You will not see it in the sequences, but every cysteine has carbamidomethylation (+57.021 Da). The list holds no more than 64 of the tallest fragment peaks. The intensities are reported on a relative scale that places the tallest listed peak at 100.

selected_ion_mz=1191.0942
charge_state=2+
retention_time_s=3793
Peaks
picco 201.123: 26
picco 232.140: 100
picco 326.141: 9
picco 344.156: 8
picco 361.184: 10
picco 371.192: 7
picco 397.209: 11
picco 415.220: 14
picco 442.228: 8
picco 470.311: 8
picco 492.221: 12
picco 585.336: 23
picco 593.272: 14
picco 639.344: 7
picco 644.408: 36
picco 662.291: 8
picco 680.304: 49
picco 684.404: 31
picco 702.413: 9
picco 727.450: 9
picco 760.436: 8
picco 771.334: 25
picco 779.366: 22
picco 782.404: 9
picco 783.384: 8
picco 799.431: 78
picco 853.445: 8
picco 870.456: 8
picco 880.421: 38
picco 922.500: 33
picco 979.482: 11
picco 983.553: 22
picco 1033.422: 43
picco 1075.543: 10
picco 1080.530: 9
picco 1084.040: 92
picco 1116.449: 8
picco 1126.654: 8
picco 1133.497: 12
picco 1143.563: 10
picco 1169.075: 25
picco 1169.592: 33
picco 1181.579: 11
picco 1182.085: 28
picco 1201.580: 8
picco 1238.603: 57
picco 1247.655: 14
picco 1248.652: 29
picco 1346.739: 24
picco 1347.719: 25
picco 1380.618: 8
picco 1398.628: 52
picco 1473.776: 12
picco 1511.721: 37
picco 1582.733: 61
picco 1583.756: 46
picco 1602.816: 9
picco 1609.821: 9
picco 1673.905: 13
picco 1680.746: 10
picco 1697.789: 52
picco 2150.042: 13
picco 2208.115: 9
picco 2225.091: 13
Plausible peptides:
#1 VDISLRDALCGTTVTVSTMEGR [almost certain]
Modified residues: only the fixed ones; Formula: C97H169N29O36S2; Calculated monoisotopic mass: 2380.1726 Da; Error: +0.5 ppm; Explained intensity: 65%; Cleavages seen: 17 of 21; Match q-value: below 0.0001; Protein match: Heat shock protein-like protein (LMXM_31_1940, E9B2X2); Residues: 239-260; Neutral mass: 2380.174 Da; Stretches of unproven order: V1-D2, I3-S4, L5-R6, G21-R22
Assigned peaks: y2 +GR = 232.140, y3 +E = 361.184, y4 +M = 492.221, y5 +T = 593.272, y6 +S = 680.304, y7 +V = 779.366, y8 +T = 880.421, y9 +V = 979.482, y10 +T = 1080.530, y11 +T = 1181.579, y12 +G = 1238.603, y13 +C = 1398.628, y14 +L = 1511.721, y15 +A = 1582.733, y16 +D = 1697.789, y20++ = 1084.040, b4 = 415.220, b6 +LR = 684.404, b7 +D = 799.431, b8 +A = 870.456, b9 +L = 983.553, b10 +C = 1143.563, b15 = 1602.816, b20 = 2150.042, b20++ = 1075.543, y3-NH3 = 344.156, y6-H2O = 662.291, y13-H2O = 1380.618, y16-NH3 = 1680.746, b4-H2O = 397.209, b7-NH3 = 782.404, b8-NH3 = 853.445, parent-H2O++ = 1182.085, internal-IS = 201.123, internal-ISLR = 470.311

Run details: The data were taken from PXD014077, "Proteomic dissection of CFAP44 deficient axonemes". The material is from Leishmania mexicana MHOM/GT/2001/U1103. Digestion: trypsin. Instrument = Q Exactive; fragmentation = HCD.